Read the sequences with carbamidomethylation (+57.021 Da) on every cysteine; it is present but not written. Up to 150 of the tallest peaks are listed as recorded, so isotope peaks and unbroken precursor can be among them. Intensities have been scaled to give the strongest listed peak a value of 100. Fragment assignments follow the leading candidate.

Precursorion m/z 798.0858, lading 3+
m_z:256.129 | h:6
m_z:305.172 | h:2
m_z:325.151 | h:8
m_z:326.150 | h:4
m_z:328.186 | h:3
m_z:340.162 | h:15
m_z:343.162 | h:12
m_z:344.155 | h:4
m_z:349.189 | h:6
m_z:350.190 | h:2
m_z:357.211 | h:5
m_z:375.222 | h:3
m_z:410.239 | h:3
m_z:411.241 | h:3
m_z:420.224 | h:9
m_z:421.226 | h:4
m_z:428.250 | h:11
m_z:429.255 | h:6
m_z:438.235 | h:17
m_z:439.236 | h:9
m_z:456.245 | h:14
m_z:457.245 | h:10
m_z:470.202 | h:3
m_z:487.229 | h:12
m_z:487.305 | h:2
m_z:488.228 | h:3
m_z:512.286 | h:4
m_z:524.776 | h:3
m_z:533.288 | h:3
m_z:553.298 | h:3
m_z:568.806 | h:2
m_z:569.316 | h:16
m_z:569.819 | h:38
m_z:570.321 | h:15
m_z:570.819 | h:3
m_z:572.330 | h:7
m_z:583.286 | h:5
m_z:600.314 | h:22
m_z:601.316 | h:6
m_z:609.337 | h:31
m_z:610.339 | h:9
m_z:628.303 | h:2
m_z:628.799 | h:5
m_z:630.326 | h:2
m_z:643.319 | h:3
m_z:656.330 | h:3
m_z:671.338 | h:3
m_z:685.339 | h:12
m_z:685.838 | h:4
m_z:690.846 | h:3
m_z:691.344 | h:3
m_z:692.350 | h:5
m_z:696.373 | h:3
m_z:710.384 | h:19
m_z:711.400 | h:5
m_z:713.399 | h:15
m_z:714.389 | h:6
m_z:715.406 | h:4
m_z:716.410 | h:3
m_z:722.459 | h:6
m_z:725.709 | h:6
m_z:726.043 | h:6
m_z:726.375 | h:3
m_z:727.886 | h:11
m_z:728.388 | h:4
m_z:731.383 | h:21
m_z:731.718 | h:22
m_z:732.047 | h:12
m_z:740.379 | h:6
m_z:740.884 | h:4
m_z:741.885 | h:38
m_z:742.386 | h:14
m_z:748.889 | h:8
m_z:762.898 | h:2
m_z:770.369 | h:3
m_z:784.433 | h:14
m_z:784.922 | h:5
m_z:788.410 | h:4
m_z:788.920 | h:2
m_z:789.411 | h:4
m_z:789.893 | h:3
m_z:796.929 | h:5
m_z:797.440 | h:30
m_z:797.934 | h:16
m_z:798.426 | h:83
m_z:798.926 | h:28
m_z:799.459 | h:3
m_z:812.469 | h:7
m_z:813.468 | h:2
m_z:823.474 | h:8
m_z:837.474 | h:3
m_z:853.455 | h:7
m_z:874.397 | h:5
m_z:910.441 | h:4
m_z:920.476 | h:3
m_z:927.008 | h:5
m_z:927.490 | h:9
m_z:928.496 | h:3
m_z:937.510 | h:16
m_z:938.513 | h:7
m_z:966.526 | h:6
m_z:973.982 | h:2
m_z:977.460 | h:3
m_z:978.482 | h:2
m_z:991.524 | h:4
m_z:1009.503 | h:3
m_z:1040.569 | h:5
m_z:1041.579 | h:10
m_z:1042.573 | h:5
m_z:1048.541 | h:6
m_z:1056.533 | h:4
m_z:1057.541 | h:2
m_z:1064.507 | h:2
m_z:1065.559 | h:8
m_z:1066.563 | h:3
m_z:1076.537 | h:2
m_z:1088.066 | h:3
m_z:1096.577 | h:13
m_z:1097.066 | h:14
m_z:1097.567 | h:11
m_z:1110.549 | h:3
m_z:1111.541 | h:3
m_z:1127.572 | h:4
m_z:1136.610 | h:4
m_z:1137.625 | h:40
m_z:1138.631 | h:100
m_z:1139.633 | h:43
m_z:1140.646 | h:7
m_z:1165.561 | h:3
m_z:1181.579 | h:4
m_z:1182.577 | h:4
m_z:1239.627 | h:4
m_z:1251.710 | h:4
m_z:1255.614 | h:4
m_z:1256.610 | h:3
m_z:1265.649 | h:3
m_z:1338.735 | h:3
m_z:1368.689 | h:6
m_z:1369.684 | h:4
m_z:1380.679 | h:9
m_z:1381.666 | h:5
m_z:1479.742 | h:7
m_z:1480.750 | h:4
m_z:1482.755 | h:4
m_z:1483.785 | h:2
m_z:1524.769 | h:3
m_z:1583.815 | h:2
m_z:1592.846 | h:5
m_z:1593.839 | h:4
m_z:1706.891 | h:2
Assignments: 375.222: y3, 512.286: y4, 609.337: y5, 305.172: y5²⁺, 710.384: y6, 823.474: y7, 937.510: y8, 1065.559: y9, 533.288: y9²⁺, 1136.610: y10, 568.806: y10²⁺, 1265.649: y11, 1380.679: y12, 690.846: y12²⁺, 1479.742: y13, 740.379: y13²⁺, 1592.846: y14, 853.455: y15²⁺, 927.008: y16²⁺, 1096.577: y19²⁺, 1009.503: b18²⁺, 357.211: y3-H2O, 920.476: y8-NH3, 1048.541: y9-NH3, 524.776: y9-NH3²⁺, 731.383: y13-H2O²⁺, 788.410: y14-NH3²⁺, 1088.066: y19-NH3²⁺, 1239.627: b11-NH3, 328.186: internal IVD, 340.162: internal PNQ, 487.229: internal PNQF, 600.314: internal PNQFI, 713.399: internal PNQFII, 488.228: internal PNQF+i, 601.316: internal PNQFI+i, 610.339: y5+i, 691.344: y12²⁺+i, 740.884: y13²⁺+i, 938.513: y8+i, 1066.563: y9+i, 1480.750: y13+i, 1593.839: y14+i
Assignment: SLPNQFIIVDEAQNLTPHEVK [99%]
Mods: none
Monoisotopic mass: 2391.2434 Da
Mass error: -3.3 ppm
Share of listed intensity explained: 25%
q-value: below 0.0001
Protein match: PhoH family protein (MXAN_3188, Q1D7I4)
Protein positions: 352-372
Precursor neutral mass: 2391.236 Da
Residues whose order the peaks leave open: S1-L2, P3-Q5, E19-K21

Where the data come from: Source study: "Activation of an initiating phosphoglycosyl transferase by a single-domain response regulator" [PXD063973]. The biological source of the sample is Myxococcus xanthus DK 1622. The sample: strain: DK1622 background; material: cells. Digestion enzyme: trypsin. Mass spectrometer: Orbitrap Exploris 480. Fragmentation method: HCD.